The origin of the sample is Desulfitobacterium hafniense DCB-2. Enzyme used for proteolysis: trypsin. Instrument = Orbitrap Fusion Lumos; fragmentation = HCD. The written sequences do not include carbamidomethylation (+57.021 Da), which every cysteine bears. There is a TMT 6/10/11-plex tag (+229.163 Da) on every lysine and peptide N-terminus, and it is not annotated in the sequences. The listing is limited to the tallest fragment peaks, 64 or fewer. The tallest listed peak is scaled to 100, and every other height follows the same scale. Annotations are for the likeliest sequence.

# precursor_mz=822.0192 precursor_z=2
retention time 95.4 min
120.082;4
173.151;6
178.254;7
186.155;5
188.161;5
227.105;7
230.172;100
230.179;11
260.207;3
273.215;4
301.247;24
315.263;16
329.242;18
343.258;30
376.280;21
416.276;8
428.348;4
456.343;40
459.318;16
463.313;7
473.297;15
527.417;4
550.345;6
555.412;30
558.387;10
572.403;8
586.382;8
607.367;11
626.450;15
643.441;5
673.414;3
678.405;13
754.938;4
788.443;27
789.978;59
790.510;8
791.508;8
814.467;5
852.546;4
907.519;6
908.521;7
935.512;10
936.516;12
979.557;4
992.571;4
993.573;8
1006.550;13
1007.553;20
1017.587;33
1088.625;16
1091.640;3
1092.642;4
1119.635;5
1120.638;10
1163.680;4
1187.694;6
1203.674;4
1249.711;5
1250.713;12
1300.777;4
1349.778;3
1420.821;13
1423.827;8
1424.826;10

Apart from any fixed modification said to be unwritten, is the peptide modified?
The answer is no.

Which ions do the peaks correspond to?
- cleaved tag, 230.172
- a_1, 315.263
- b_1, 343.258
- y_1, 376.280
- a_2, 428.348
- b_2, 456.343
- y_2, 463.313
- a_3, 527.417
- y_3, 550.345
- b_3, 555.412
- y_4, 607.367
- b_4, 626.450
- y_5, 678.405
- b_6, 852.546
- y_8, 1017.587
- y_9, 1088.625
- y_10, 1187.694
- y_11, 1300.777

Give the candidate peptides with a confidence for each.
ILVAPEIAGSSK
Match confidence: confident, 99%
Likely co-fragmented peptide: VSGISDFALM(ox)K (2+, m/z 821.48): b_2 416.276, b_3 473.297, b_4 586.382, b_5 673.414, b_6 788.443, b_7 935.512, b_8 1006.550, b_9 1119.635